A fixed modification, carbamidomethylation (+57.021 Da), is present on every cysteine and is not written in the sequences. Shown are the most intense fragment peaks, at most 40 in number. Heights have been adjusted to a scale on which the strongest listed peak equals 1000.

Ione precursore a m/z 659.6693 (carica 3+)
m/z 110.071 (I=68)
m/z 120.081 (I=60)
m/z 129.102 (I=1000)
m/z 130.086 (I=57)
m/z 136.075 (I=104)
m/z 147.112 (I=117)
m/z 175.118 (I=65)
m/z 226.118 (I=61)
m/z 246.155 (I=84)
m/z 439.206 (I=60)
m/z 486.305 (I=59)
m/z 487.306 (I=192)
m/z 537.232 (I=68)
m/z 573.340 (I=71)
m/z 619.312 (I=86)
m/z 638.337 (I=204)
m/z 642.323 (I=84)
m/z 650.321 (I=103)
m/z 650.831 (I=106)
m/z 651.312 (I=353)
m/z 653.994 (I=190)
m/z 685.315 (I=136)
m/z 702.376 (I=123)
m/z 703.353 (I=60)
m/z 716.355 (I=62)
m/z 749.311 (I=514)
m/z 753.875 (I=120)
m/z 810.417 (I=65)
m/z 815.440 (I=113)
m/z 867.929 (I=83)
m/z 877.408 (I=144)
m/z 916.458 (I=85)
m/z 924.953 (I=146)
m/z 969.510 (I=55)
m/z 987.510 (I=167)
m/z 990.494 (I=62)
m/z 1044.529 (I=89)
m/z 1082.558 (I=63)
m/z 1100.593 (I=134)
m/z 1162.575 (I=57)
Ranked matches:
- KNDLTGSVTAIKPDEM[+15.9949]NK: near certain, 99%
Molecular formula: C82H141N23O31S; Monoisotopic mass: 1975.9885 Da; Bonds covered: 12 of 17; Neutral mass: 1975.986 Da; Order taken from the database: G6-S7, T9-A10, P13-D14, E15-N17
Annotation: y1 (147.112), y4 (537.232), y6 (749.311), y7 (877.408), y7²⁺ (439.206), y8 (990.494), y10 (1162.575), y13²⁺ (703.353), y14²⁺ (753.875), y15²⁺ (810.417), y16²⁺ (867.929), y17²⁺ (924.953), b7 (716.355), b10 (987.510), b11 (1100.593), y1-H2O (129.102), y1-NH3 (130.086), y6-CH4SO (685.315), b2-NH3 (226.118), prec-CH4SO³⁺ (638.337), prec-NH3³⁺ (653.994)

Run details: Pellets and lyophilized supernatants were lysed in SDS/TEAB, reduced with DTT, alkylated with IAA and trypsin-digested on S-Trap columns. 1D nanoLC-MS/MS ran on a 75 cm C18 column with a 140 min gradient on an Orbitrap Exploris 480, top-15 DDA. Digestion of the proteins employed trypsin. How were the spectra acquired? On Orbitrap Exploris 480, using HCD.